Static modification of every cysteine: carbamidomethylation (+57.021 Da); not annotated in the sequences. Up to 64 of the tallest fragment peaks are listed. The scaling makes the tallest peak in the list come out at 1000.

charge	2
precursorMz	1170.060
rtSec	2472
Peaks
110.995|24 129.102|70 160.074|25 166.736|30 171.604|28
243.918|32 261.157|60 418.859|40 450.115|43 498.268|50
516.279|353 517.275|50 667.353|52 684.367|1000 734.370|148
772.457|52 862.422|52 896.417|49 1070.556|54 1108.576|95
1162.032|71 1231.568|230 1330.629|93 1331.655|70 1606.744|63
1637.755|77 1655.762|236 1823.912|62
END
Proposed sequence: VIYDKDQ[Deamidated]FVCGETVPAPSANK (confidence 70%) or VIYDKDQFVCGETVPAPSANK isolated at M+1 (confidence 20%)
The extra dalton could be deamidation or an isotope peak.
Protein match: Diphthamide biosynthesis protein 3 (DPH3, Q96FX2)
Protein's organism: Homo sapiens
Observed mass: 2338.105 Da
Fragment ions, taking the likeliest candidate: y(2) at 261.16, y(5) at 516.28, y(7) at 684.37, y(11) at 1070.56, b(6) at 734.37, b(14) at 1655.76, y(1)-H2O at 129.10, y(5)-H2O at 498.27, y(7)-NH3 at 667.35, b(14)-H2O at 1637.76

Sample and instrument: The sample was obtained from Homo sapiens. The digestion used trypsin. Fragmented using HCD.